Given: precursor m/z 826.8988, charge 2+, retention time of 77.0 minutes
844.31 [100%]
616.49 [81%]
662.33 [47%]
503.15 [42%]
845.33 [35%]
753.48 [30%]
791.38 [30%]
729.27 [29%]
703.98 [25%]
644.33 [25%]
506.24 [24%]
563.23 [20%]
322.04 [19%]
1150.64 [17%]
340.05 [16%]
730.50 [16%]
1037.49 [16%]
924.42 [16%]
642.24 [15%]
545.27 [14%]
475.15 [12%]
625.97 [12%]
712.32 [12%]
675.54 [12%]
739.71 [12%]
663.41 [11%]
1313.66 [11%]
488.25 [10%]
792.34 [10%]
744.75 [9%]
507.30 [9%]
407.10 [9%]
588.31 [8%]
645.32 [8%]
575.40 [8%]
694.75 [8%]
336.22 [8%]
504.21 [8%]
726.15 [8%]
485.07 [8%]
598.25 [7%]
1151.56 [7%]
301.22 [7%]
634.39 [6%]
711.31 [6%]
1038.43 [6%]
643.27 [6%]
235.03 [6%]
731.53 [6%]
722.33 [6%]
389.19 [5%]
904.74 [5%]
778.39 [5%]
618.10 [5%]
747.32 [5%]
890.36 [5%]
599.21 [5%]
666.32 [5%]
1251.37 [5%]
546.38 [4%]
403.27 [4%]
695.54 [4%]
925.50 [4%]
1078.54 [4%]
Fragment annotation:
- 403.27: y(4)
- 575.40: y(6)
- 712.32: y(7)
- 924.42: y(9)
- 1037.49: y(10)
- 1150.64: y(11)
- 1313.66: y(12)
- 340.05: b(3)
- 503.15: b(4)
- 729.27: b(6)
- 844.31: b(7)
- 1078.54: b(9)
- 625.97: b(11)^2+
- 675.54: b(12)^2+
- 703.98: b(13)^2+
- 753.48: b(14)^2+
- 791.38: y(8)-H2O
- 322.04: b(3)-H2O
- 485.07: b(4)-H2O
- 598.25: b(5)-H2O
- 711.31: b(6)-H2O
- 475.15: a(4)
- 588.31: a(5)
- 504.21: b(4) M+1
- 792.34: y(8)-H2O M+1
- 845.33: b(7) M+1
- 925.50: y(9) M+1
- 1038.43: y(10) M+1
Peptide matches:
- SDHYIIDPHTAVGVE [99%]
Molecular formula: C73H109N19O25
Precursor mass error: -0.7 ppm
Explained intensity: 54%
Bonds covered: 11 of 14
Source protein: Threonine synthase (thrc, Q42598)
Measured neutral mass: 1651.783 Da
Order not shown by the fragments: S1-H3, T10-A11

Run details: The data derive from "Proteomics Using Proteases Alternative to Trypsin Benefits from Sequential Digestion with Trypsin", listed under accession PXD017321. The sample material stems from Schizosaccharomyces pombe OY26. Conditions of this sample: strain: oy26; material: whole cell lysate; extract: in-gel digest with GluC. Proteolysis was carried out with Glu-C. Fragmentation by CID; spectra measured on LTQ Orbitrap Elite. Low-resolution MS/MS; allow 0.5 m/z on fragment masses.